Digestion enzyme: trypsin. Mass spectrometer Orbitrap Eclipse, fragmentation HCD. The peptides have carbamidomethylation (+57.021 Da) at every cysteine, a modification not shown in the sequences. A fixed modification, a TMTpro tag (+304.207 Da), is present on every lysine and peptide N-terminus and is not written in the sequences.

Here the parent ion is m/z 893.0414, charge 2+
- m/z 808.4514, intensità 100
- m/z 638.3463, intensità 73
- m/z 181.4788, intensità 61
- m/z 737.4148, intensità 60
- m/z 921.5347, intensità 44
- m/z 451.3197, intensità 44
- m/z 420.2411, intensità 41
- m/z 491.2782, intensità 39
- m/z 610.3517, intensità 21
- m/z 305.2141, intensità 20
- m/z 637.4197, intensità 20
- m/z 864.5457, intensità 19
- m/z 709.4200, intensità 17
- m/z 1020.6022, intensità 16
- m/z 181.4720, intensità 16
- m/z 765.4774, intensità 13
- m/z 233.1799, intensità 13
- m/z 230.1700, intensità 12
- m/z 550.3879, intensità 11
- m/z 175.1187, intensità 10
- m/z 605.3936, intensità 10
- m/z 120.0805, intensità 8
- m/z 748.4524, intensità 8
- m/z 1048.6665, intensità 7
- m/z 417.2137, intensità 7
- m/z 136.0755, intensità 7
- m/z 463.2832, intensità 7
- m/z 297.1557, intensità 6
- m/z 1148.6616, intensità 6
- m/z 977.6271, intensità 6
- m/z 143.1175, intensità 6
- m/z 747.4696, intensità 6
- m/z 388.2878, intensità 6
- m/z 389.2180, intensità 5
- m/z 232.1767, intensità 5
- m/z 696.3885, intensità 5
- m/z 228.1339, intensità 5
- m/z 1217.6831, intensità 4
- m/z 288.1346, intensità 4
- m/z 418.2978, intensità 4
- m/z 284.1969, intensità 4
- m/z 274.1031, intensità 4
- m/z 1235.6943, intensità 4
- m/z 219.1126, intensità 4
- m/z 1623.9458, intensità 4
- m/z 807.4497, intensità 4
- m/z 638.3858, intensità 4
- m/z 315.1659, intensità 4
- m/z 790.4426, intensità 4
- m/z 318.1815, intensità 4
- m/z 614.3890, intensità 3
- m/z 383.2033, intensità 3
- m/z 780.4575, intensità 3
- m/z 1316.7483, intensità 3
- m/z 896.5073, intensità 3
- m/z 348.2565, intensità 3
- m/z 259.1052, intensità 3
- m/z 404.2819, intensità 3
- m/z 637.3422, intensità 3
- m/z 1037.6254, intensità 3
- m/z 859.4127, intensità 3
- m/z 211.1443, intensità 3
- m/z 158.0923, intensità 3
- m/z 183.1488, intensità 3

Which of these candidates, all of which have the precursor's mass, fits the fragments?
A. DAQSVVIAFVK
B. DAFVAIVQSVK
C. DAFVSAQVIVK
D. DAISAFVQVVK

Candidate B. Matched b and y ion counts: 5 for A, 16 for B, 8 for C and 5 for D.

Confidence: high
Annotated peaks:
* 120.0805 = imm F
* 219.1126 = internal AF
* 228.1339 = internal VQ
* 284.1969 = internal VAI
* 297.1557 = internal VQS-H2O
* 305.2141 = tag ion
* 315.1659 = internal VQS
* 318.1815 = internal AFV
* 389.2180 = internal AFVA
* 420.2411 = b(1)
* 451.3197 = y(1)
* 463.2832 = a(2)
* 491.2782 = b(2)
* 550.3879 = y(2)
* 610.3517 = a(3)
* 637.4197 = y(3)
* 638.3463 = b(3)
* 709.4200 = a(4)
* 737.4148 = b(4)
* 747.4696 = y(4)-H2O
* 748.4524 = y(4)-NH3
* 765.4774 = y(4)
* 780.4575 = a(5)
* 790.4426 = b(5)-H2O
* 808.4514 = b(5)
* 864.5457 = y(5)
* 921.5347 = b(6)
* 977.6271 = y(6)
* 1020.6022 = b(7)
* 1048.6665 = y(7)
* 1148.6616 = b(8)
* 1217.6831 = b(9)-H2O
* 1235.6943 = b(9)
* 1316.7483 = b(10)-H2O